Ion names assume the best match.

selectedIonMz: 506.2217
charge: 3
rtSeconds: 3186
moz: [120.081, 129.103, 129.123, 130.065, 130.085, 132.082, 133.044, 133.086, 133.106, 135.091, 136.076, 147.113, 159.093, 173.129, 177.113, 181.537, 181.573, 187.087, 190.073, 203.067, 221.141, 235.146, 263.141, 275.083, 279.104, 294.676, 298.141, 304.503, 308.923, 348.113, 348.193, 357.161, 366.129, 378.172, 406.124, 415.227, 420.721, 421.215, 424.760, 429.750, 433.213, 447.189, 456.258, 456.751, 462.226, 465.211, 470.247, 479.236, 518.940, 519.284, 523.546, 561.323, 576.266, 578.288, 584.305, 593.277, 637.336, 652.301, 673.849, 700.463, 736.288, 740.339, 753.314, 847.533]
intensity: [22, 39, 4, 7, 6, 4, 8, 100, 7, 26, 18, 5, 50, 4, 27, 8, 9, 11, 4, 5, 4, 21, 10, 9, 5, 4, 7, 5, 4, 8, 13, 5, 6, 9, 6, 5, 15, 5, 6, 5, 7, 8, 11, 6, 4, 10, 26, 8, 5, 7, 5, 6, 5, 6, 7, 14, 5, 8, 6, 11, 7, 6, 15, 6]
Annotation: y3 +KSN (348.193), y4 +M (479.236), y5 +N (593.277), y6 +C(+57.02) (753.314), b2 +VY (263.141), b3 +D (378.172), b4 +S (465.211), b5 +I (578.288), y2-NH3 (203.067), y6-NH3 (736.288), b4-H2O (447.189), a2 (235.146), internal C(+57.02)NM (406.124), C(cam) immonium (133.044), Y immonium (136.076), W immonium (159.093)
Match: VYDSIWC(+57.02)NMKSN
Est. probability: 0.99
Runners-up: none close
Mods: carbamidomethylation on C7 | Formula: C65H97N17O21S2 | Monoisotopic mass: 1515.6486 Da | Error: -3.5 ppm | Intensity explained: 29% | Observed mass: 1515.643 Da | Order not fixed by the main ion series: V1-Y2, K10-N12

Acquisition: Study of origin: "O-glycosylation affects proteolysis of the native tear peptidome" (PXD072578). The origin of the sample is Homo sapiens. Conditions of this sample: material: tear fluid; extract: endogenous peptides (10 kDa filtrate). Measurement was carried out with no protease digestion. Acquisition details: instrument Orbitrap Eclipse, fragmentation HCD.